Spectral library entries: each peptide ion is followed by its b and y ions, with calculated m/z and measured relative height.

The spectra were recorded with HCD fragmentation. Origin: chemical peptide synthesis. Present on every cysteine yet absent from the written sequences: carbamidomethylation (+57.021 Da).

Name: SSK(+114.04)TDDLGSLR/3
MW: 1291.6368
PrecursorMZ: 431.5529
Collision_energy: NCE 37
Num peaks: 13
175.071 4 b2
175.119 21 y1
288.203 8 y2
375.235 13 y3
417.209 6 b3
432.257 100 y4
518.257 1 b4
545.341 14 y5
633.284 1 b5
660.367 7 y6
748.311 3 b6
775.394 4 y7
876.442 5 y8

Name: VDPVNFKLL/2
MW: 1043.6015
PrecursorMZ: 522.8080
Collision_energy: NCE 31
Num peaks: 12
132.102 5 y1
215.103 17 b2
245.186 5 y2
312.155 4 b3
373.281 4 y3
415.760 100 y7²⁺
473.274 5 y8²⁺
520.349 4 y4
634.392 18 y5
733.461 7 y6
830.513 18 y7
945.540 3 y8

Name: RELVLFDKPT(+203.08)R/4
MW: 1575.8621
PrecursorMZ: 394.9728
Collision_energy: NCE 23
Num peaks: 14
175.119 2 y1
286.151 19 b2
352.701 6 y4²⁺
360.529 2 y7³⁺
399.235 100 b3
410.214 8 y5²⁺
483.748 45 y6²⁺
498.303 95 b4
540.290 45 y7²⁺
576.299 13 y3
611.388 14 b5
704.394 3 y4
819.421 3 y5
873.483 3 b7

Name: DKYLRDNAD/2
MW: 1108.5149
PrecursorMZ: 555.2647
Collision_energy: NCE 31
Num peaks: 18
134.045 5 y1
205.082 5 y2
244.129 18 b2
319.125 2 y3
396.206 2 b6²⁺
407.193 13 b3
433.704 2 y7²⁺
453.227 7 b7²⁺
488.746 13 b8²⁺
497.751 28 y8²⁺
520.277 2 b4
590.253 13 y5
676.378 3 b5
703.337 40 y6
791.405 5 b6
866.400 100 y7
905.448 4 b7
976.485 3 b8

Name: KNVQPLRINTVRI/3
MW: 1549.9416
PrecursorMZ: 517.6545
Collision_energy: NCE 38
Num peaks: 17
132.102 3 y1
243.145 10 b2
288.203 4 y2
342.214 7 b3
387.271 3 y3
436.277 4 y7²⁺
470.272 3 b4
488.319 4 y4
492.819 3 y8²⁺
532.322 1 b9²⁺
541.346 73 y9²⁺
567.325 1 b5
602.362 13 y5
605.375 34 y10²⁺
654.909 63 y11²⁺
711.931 100 y12²⁺
715.446 10 y6

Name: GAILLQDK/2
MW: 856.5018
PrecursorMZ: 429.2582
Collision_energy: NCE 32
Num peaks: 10
129.066 13 b2
147.113 9 y1
242.150 44 b3
262.140 41 y2
355.234 10 b4
365.229 1 y6²⁺
390.198 28 y3
503.282 90 y4
616.366 100 y5
729.451 21 y6